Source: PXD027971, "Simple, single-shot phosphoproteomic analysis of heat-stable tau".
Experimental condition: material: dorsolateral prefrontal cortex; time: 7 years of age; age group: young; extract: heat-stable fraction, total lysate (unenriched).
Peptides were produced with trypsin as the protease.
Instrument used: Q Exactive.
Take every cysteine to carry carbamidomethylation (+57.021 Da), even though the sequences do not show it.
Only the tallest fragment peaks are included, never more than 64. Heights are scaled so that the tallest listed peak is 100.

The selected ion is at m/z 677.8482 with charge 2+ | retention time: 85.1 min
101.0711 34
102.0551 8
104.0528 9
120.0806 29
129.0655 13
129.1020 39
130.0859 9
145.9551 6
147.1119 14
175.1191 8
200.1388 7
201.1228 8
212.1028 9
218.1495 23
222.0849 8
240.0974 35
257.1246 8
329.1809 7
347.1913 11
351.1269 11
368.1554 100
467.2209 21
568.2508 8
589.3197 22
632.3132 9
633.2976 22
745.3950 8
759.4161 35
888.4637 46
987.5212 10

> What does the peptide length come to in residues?
Residue count: 12.

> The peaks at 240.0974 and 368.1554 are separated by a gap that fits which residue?
Difference 128.0580, in line with glutamine (Q) (residue mass 128.0586).

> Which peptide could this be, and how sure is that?
(pyro)-QQQVEAVELEAK (99%)

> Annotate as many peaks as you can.
147.1119	y1
218.1495	y2
347.1913	y3
589.3197	y5
759.4161	y7
888.4637	y8
987.5212	y9
240.0974	b2
368.1554	b3
467.2209	b4
129.1020	y1-H2O
130.0859	y1-NH3
200.1388	y2-H2O
201.1228	y2-NH3
329.1809	y3-H2O
222.0849	b2-H2O
351.1269	b3-NH3
212.1028	a2
257.1246	internal QQ
101.0711	Imm-Q
102.0551	Imm-E

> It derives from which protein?
Kinectin 1 (KTN1, A0A1D5R536, Macaca mulatta), residues 1062 to 1073.

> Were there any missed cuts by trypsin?
None present.

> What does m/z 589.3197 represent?
For m/z 589.3197, the assignment is y5: the last 5 residues (ELEAK), charge 1+.

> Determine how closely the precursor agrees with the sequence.
Taking 677.8461 as the calculated m/z, the error equals +3.1 ppm.